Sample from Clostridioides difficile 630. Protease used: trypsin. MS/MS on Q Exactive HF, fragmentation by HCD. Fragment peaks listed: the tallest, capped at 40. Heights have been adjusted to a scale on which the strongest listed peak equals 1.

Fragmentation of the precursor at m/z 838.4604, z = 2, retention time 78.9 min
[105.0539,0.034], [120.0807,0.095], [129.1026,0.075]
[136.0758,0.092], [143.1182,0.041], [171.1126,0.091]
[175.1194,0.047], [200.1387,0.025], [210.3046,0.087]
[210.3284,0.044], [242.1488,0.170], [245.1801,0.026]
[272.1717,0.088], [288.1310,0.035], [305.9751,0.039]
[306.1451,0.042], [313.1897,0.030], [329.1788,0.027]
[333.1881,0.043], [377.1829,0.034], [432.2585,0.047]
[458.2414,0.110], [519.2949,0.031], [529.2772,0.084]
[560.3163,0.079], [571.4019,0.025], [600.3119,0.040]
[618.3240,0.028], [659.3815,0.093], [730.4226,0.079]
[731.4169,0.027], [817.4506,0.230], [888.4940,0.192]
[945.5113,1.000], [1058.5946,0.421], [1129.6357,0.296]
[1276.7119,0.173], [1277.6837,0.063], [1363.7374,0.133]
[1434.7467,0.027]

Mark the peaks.
945.5113 [y10], 1058.5946 [y11], 1129.6357 [y12], 817.4506 [y8], 888.4940 [y9], 1276.7119 [y13], 242.1488 [b3], 1363.7374 [y14], 120.0807 [imm. F], 659.3815 [y6], 171.1126 [b2], 529.2772 [b6-H2O], 730.4226 [y7], 560.3163 [y5], 432.2585 [y4], 175.1194 [y1], 333.1881 [y3], 306.1451 [internal-ASF], 143.1182 [a2], 600.3119 [b7-H2O], 377.1829 [internal-AASF], 313.1897 [b4], 618.3240 [b7], 731.4169 [b8]

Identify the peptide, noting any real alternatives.
GIAASFALGASAVQVGTR - secure, 99%

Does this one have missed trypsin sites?
There are none.

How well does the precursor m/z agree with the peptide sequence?
Theoretical m/z 838.4599; mass error +0.6 ppm.

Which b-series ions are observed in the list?
b2, b3, b4, b7 and b8.